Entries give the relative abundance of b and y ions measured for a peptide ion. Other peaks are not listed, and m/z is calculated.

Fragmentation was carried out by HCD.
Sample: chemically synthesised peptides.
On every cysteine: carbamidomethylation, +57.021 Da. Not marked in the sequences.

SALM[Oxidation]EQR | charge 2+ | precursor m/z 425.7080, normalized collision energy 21
	159.0764 33.1 b2
	175.1190 7.0 y1
	272.1605 16.1 b3
	290.1314 3.7 y4++
	303.1775 9.6 y2
	346.6734 100.0 y5++
	382.1920 13.7 y6++
	419.1959 8.0 b4
	432.2201 21.3 y3
	548.2385 2.2 b5
	579.2555 53.0 y4
	676.2971 1.8 b6
	692.3396 55.8 y5
	763.3767 1.7 y6

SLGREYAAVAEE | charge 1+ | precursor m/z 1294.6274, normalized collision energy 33
	201.1234 18.5 b2
	258.1448 7.0 b3
	348.1401 5.7 y3
	414.2459 62.1 b4
	543.2885 37.2 b5
	706.3519 25.4 b6
	777.3890 32.5 b7
	848.4261 35.7 b8
	947.4945 29.6 b9
	1018.5316 28.9 b10
	1037.4899 8.1 y9
	1094.5112 18.5 y10
	1147.5742 100.0 b11

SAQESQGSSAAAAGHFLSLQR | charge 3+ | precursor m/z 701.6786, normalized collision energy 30
	159.0764 25.6 b2
	175.1190 24.6 y1
	287.1350 28.0 b3
	303.1775 9.3 y2
	416.1776 12.5 b4
	503.2936 9.6 y4
	514.7855 8.9 y9++
	585.8226 19.7 y11++
	621.3411 16.6 y12++
	664.8571 27.3 y13++
	708.3731 24.6 y14++
	736.8839 100.0 y15++
	763.4461 14.1 y6
	800.9131 35.9 y16++
	844.4291 84.1 y17++
	908.9504 49.4 y18++
	957.5265 33.7 y8
	964.9585 11.3 b20++
	1008.4983 13.0 y20++
	1028.5636 33.2 y9
	1099.6007 23.4 y10